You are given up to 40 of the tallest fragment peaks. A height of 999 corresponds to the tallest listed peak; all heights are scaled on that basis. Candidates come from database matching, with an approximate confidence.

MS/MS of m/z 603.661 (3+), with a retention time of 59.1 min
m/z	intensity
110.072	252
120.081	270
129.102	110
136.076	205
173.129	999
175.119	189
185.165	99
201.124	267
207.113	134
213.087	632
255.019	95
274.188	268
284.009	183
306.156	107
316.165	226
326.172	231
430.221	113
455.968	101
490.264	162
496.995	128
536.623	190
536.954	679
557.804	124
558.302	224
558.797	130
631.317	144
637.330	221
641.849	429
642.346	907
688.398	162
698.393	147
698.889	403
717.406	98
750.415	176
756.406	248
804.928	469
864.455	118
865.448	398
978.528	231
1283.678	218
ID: SLPDIPAHLN[+0.9840]IFSEVR
ID confidence: very likely, 90%
Monoisotopic mass: 1807.9468 Da; Matched intensity: 72%; Cleavages seen: 12 of 15; Protein: Mediator of RNA polymerase II transcription subunit 14 (MED14, O60244); Protein positions: 786-801; Species: Homo sapiens; Measured neutral mass: 1807.961 Da
Fragment annotation:
immonium H	110.072
immonium F	120.081
a2	173.129
y1	175.119
b2	201.124
internal PD	213.087
y2	274.188
internal PAH	306.156
internal LPD	326.172
y4	490.264
y14^3+	536.954
y9^2+	558.302
y5	637.330
y11^2+	642.346
y12^2+	698.889
y6	750.415
y13^2+	756.406
y14^2+	804.928
y7	865.448
y8	978.528
y11	1283.678

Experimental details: Taxonomy: Homo sapiens. Cleaved with trypsin. Fragment ions were generated by HCD.